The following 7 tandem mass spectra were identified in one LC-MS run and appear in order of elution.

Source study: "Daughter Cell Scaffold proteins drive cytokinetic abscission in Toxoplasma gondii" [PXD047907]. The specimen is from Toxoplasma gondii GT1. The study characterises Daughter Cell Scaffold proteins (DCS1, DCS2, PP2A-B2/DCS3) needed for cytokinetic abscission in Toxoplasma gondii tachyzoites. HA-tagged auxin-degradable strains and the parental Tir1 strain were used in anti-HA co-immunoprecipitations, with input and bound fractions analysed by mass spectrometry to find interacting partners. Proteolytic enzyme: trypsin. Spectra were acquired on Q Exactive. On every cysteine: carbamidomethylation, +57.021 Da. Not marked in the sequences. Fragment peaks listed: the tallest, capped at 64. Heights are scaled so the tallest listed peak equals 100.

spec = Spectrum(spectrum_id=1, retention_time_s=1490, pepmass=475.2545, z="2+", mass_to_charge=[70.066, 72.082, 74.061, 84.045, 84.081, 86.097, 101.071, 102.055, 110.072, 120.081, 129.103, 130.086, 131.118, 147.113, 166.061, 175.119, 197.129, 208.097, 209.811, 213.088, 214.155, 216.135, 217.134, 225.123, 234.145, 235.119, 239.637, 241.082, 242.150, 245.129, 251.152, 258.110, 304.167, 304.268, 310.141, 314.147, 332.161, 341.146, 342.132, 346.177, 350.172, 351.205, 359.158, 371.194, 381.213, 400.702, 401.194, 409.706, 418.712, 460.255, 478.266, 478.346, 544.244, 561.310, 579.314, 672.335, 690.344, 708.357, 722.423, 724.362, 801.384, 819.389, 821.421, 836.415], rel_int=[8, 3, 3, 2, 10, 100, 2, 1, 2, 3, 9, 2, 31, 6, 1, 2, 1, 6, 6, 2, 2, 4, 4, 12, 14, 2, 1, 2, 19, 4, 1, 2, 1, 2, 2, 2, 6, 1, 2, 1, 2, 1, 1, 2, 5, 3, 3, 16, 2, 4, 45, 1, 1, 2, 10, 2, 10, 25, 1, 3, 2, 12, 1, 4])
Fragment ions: 147.113 [y1 +K], 234.145 [y2 +S], 381.213 [y3 +F], 478.266 [y4 +P], 239.637 [y4²⁺], 579.314 [y5 +T], 708.357 [y6 +E], 836.415 [y7 +Q], 418.712 [y7²⁺], 242.150 [b2 +LQ], 371.194 [b3 +E], 129.103 [y1-H2O], 130.086 [y1-NH3], 216.135 [y2-H2O], 460.255 [y4-H2O], 690.344 [y6-H2O], 819.389 [y7-NH3], 409.706 [y7-H2O²⁺], 225.123 [b2-NH3], 214.155 [a2], 217.134 [internal PF-CO], 245.129 [internal PF], 258.110 [internal QE], 332.161 [internal PFS], 341.146 [internal QET-H2O], 346.177 [internal TPF], 359.158 [internal QET], 70.066 [imm(P)], 74.061 [imm(T)], 84.045 [imm(E-H2O)], 84.081 [imm(K-NH3)], 86.097 [imm(L/I)], 101.071 [imm(Q)], 102.055 [imm(E)], 120.081 [imm(F)]
Candidate peptides:
1. LQETPFSK - confident, 99%
Elemental formula: C43H68N10O14 | Theoretical neutral mass: 948.4916 Da | Mass error: +2.9 ppm | From protein: Putative histamine-releasing factor (TGGT1_251680, A0A125YGX3) | Location: 77-84 | Measured neutral mass: 948.494 Da | Residues whose order the peaks leave open: none

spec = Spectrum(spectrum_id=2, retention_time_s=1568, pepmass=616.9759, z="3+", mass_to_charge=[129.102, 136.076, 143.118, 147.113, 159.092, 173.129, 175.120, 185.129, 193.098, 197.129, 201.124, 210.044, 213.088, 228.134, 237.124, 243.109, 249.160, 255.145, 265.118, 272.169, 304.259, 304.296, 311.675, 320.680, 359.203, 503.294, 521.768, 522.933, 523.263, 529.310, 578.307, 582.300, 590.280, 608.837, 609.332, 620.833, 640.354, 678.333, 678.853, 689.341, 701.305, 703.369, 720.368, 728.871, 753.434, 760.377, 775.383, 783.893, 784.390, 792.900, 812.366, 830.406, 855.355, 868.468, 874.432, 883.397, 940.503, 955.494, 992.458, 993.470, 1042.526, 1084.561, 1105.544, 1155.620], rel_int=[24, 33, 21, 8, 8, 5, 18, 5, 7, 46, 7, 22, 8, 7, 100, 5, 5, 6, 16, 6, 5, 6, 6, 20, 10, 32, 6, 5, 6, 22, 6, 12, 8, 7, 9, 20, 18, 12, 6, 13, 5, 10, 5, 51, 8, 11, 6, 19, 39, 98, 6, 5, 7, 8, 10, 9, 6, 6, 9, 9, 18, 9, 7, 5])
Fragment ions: 175.120 [y1 +R], 272.169 [y2 +P], 359.203 [y3 +S], 529.310 [y5 +GI], 689.341 [y6 +C], 760.377 [y7 +A], 874.432 [y8 +N], 1084.561 [y10 +PL], 620.833 [y11²⁺ +R], 728.871 [y13²⁺ +TD], 792.900 [y14²⁺ +Q], 265.118 [b2 +TY], 255.145 [y2-NH3], 228.134 [y4-NH3²⁺], 720.368 [y13-NH3²⁺], 783.893 [y14-H2O²⁺], 784.390 [y14-NH3²⁺], 237.124 [a2], 173.129 [internal IS-CO], 201.124 [internal IS], 136.076 [imm(Y)]
Candidate peptides:
1. TYQTDRPLNACGISPR - confident, 99%
Elemental formula: C77H125N25O26S | Theoretical neutral mass: 1847.8948 Da | Mass error: +6.0 ppm | From protein: Eukaryotic translation initiation factor 3 subunit I (TGGT1_289830, A0A125YIM0) | Location: 227-242 | Measured neutral mass: 1847.906 Da | Residues whose order the peaks leave open: T1-Y2, T4-D5, P7-L8, G12-I13

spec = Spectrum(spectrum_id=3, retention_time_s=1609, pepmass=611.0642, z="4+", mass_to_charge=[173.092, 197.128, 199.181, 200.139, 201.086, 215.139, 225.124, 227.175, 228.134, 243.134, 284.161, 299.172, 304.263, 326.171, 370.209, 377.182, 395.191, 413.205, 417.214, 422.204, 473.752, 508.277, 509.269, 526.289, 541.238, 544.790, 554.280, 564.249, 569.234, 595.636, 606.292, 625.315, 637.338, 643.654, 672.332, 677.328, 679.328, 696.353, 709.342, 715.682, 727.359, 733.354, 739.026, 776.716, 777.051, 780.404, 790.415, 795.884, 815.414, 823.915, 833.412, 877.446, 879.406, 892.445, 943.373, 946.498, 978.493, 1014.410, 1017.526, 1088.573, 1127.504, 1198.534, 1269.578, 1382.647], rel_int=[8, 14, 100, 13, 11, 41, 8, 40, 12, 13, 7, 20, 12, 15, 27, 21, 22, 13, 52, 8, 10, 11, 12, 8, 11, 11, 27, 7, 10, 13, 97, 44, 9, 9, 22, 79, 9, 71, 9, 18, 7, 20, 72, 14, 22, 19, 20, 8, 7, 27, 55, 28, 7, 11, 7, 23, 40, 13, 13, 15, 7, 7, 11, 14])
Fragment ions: 417.214 [y4], 554.280 [y5 +H], 625.315 [y6 +A], 696.353 [y7 +A], 833.412 [y8 +H], 946.498 [y9 +L], 473.752 [y9²⁺], 1017.526 [y10 +A], 509.269 [y10²⁺], 1088.573 [y11 +A], 544.790 [y11²⁺], 780.404 [y16²⁺], 823.915 [y17²⁺ +S], 892.445 [y18²⁺ +H], 672.332 [y21³⁺ +SSG], 739.026 [y23³⁺ +AE], 776.716 [y24³⁺ +L], 227.175 [b2 +LL], 677.328 [b14²⁺], 679.328 [y7-NH3], 815.414 [y17-NH3²⁺], 199.181 [a2], 173.092 [internal AE-CO], 201.086 [internal AE], 777.051 [y24³⁺ iso1]
Candidate peptides:
1. LLAESSGHSGTEALAALHAAHGQGR - confident, 99%
Elemental formula: C102H165N35O35 | Theoretical neutral mass: 2440.2207 Da | Mass error: +2.8 ppm | From protein: CCT-theta (TGGT1_287500, S7UPG8) | Location: 449-473 | Measured neutral mass: 2440.228 Da | Residues whose order the peaks leave open: A3-E4, S5-G7, G10-L14, G22-R25

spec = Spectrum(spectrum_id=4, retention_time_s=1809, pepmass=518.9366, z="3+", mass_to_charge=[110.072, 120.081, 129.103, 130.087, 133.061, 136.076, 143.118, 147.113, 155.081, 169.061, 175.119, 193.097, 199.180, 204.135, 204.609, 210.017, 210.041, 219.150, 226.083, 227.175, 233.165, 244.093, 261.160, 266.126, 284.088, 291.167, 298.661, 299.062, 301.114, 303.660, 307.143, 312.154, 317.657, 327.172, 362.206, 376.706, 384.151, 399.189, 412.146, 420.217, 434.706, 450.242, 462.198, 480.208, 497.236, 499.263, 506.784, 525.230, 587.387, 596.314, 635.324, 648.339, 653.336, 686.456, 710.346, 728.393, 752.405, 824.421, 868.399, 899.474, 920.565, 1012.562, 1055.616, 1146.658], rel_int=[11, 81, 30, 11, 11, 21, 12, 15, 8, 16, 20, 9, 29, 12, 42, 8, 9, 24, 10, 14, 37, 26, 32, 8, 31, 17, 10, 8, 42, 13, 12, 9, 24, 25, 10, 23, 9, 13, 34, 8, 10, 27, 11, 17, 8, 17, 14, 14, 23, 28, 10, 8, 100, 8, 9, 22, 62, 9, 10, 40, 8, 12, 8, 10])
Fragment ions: 147.113 [y1 +K], 362.206 [y3 +QS], 499.263 [y4 +H], 596.314 [y5 +P], 298.661 [y5²⁺], 653.336 [y6 +G], 327.172 [y6²⁺], 752.405 [y7 +V], 376.706 [y7²⁺], 899.474 [y8 +F], 450.242 [y8²⁺], 1012.562 [y9 +L], 506.784 [y9²⁺], 129.103 [y1-H2O], 130.087 [y1-NH3], 635.324 [y6-H2O], 169.061 [b2-H2O], 284.088 [b3-H2O], 412.146 [b4-H2O], 525.230 [b5-H2O], 155.081 [internal GP], 199.180 [internal IL-CO], 227.175 [internal IL], 233.165 [internal LF-CO], 244.093 [internal DQ], 261.160 [internal LF], 266.126 [internal HQ], 301.114 [internal GDQ], 110.072 [imm(H)], 120.081 [imm(F)]
Candidate peptides:
1. EGDQILFVGPHQSK - confident, 99%
Elemental formula: C69H107N19O22 | Theoretical neutral mass: 1553.7838 Da | Mass error: +2.7 ppm | From protein: Polyadenylate-binding protein (TGGT1_224850, S7UWI4) | Location: 351-364 | Measured neutral mass: 1553.788 Da | Residues whose order the peaks leave open: E1-I5, Q12-S13

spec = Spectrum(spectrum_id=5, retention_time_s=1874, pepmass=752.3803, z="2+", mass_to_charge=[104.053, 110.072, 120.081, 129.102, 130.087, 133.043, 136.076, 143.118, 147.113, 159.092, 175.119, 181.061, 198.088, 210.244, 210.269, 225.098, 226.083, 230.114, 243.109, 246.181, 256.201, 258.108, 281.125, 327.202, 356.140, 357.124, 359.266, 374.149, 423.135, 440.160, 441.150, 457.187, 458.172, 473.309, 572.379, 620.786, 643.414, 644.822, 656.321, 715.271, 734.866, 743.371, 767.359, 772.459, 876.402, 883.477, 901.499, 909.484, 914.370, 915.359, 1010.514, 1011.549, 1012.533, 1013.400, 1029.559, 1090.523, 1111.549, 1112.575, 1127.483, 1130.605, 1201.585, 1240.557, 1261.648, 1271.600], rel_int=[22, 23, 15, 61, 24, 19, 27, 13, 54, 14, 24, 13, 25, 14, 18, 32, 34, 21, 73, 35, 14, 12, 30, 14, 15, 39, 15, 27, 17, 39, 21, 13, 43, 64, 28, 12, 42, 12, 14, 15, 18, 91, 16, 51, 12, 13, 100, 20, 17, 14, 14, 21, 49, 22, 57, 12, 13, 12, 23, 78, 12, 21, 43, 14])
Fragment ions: 147.113 [y1 +K], 246.181 [y2 +V], 359.266 [y3 +L], 473.309 [y4 +N], 572.379 [y5 +V], 643.414 [y6 +A], 772.459 [y7 +E], 901.499 [y8 +E], 1029.559 [y9 +Q], 1130.605 [y10 +T], 1261.648 [y11 +M], 243.109 [b2 +QN], 374.149 [b3 +M], 129.102 [y1-H2O], 130.087 [y1-NH3], 1011.549 [y9-H2O], 1012.533 [y9-NH3], 225.098 [b2-H2O], 226.083 [b2-NH3], 356.140 [b3-H2O], 357.124 [b3-NH3], 457.187 [b4-H2O], 458.172 [b4-NH3], 715.271 [b6-NH3], 914.370 [b8-H2O], 915.359 [b8-NH3], 1127.483 [b10-H2O], 1240.557 [b11-H2O], 743.371 [p-H2O²⁺], 230.114 [internal TQ], 258.108 [internal QE], 327.202 [internal VNL], 104.053 [imm(M)]
Candidate peptides:
1. QNMTQEEAVNLVK - confident, 99%
Elemental formula: C62H106N18O23S | Theoretical neutral mass: 1502.7399 Da | Mass error: +4.1 ppm | From protein: proteasome endopeptidase complex (TGGT1_223590, S7UWB3) | Location: 316-328 | Measured neutral mass: 1502.746 Da | Residues whose order the peaks leave open: Q1-N2

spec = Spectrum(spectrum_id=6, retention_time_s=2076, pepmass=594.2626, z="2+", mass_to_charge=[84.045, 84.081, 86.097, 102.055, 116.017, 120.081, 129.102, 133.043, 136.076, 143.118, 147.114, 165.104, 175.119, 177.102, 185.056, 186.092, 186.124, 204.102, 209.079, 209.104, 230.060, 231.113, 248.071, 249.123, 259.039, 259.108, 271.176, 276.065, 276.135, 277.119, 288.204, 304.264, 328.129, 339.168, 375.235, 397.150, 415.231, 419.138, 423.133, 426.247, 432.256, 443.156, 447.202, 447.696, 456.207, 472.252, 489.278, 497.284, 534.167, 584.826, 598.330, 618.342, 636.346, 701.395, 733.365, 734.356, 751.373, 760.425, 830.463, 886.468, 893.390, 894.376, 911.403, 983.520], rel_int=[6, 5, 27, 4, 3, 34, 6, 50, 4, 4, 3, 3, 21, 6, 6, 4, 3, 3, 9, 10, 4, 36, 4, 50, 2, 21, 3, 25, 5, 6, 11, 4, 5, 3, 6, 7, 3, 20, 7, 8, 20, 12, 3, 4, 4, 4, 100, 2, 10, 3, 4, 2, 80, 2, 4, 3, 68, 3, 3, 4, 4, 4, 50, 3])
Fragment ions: 175.119 [y1 +R], 288.204 [y2 +I], 375.235 [y3 +S], 432.256 [y4 +G], 489.278 [y5 +G], 636.346 [y6 +F], 751.373 [y7 +D], 911.403 [y8 +C], 456.207 [y8²⁺], 277.119 [b2 +EF], 271.176 [y2-NH3], 415.231 [y4-NH3], 472.252 [y5-NH3], 618.342 [y6-H2O], 733.365 [y7-H2O], 893.390 [y8-H2O], 894.376 [y8-NH3], 447.202 [y8-H2O²⁺], 447.696 [y8-NH3²⁺], 259.108 [b2-H2O], 419.138 [b3-H2O], 534.167 [b4-H2O], 102.055 [a1], 249.123 [a2], 248.071 [internal CD-CO], 276.065 [internal CD], 423.133 [internal FCD], 84.045 [imm(E-H2O)], 86.097 [imm(L/I)], 120.081 [imm(F)], 133.043 [imm(C(cam))]
Candidate peptides:
1. EFCDFGGSIR - confident, 99%
Elemental formula: C51H74N14O17S | Theoretical neutral mass: 1186.5077 Da | Mass error: +2.5 ppm | From protein: Micronemal protein 4 (MIC4, Q9XZH7) | Location: 378-387 | Measured neutral mass: 1186.511 Da | Residues whose order the peaks leave open: E1-F2

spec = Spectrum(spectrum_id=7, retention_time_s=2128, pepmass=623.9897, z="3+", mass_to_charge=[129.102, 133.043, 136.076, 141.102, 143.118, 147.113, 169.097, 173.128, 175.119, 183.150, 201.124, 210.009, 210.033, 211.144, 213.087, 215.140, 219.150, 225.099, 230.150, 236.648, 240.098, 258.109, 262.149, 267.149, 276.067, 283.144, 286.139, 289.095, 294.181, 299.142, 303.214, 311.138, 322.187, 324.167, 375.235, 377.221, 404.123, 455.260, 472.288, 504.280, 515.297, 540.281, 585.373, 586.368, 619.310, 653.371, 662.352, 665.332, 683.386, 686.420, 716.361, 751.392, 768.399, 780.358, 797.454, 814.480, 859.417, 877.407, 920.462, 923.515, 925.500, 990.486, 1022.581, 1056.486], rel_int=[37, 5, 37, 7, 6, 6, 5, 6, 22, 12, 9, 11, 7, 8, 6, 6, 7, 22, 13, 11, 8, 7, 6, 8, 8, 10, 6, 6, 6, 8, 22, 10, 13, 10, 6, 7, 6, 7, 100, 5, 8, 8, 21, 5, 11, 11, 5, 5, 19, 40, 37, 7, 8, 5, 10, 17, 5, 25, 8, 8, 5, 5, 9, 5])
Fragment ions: 175.119 [y1 +R], 262.149 [y2 +S], 375.235 [y3 +L], 472.288 [y4 +P], 236.648 [y4²⁺], 585.373 [y5 +L], 686.420 [y6 +T], 814.480 [y7 +Q], 230.150 [b2 +TK], 377.221 [b3 +F], 540.281 [b4 +Y], 653.371 [b5 +I], 768.399 [b6 +D], 1056.486 [b8 +CQ], 455.260 [y4-NH3], 797.454 [y7-NH3], 173.128 [internal LS-CO], 183.150 [internal LP-CO], 201.124 [internal LS], 211.144 [internal LP], 215.140 [internal TL], 276.067 [internal DC], 283.144 [internal FY-CO], 289.095 [internal CQ], 311.138 [internal FY], 404.123 [internal DCQ], 133.043 [imm(C(cam))], 136.076 [imm(Y)]
Candidate peptides:
1. TKFYIDCQQTLPLSR - confident, 99%
Elemental formula: C83H132N22O25S | Theoretical neutral mass: 1868.9455 Da | Mass error: +1.0 ppm | From protein: H/ACA ribonucleoprotein complex subunit (TGGT1_272010, A0A125YY65) | Location: 120-134 | Measured neutral mass: 1868.947 Da | Residues whose order the peaks leave open: T1-K2, C7-Q8